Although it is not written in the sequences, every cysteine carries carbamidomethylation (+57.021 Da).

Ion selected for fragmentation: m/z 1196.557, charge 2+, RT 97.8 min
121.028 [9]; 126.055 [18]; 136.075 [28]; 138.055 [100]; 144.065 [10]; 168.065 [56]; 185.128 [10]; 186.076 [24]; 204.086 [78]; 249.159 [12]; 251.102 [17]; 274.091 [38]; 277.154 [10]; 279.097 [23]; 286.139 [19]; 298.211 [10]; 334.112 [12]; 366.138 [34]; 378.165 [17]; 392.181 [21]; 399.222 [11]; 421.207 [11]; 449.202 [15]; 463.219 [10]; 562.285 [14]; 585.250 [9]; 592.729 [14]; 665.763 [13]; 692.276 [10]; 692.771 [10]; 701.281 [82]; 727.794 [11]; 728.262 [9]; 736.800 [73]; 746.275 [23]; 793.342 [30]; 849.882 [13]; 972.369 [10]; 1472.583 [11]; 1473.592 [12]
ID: QLNCDDPETEQAALLAVDYIN
Probability: 0.60
Lower-ranked matches: another sequence or form (confidence 0.40)
Precursor neutral mass: 2391.099 Da
Marked peaks: 136.075 = immonium Y | 746.275 = b6+ | 392.181 = y3-NH3+ | 1473.592 = b13+ 13C | 1472.583 = b13+ | 972.369 = b8+ | 728.262 = b6-H2O+

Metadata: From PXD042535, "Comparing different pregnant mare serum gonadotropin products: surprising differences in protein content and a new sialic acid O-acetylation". Sample origin: Equus caballus. 50 µg of each product digested by modified FASP (3K MWCO filter, DTT reduction, iodoacetamide alkylation) with trypsin or GluC for 16 h, C18 ZipTip desalting; LC-MS/MS on Q Exactive. Sample conditions: material: pregnant mare serum gonadotropin product; product: company D. The proteins were cleaved with trypsin. Mass spectrometer used: Q Exactive.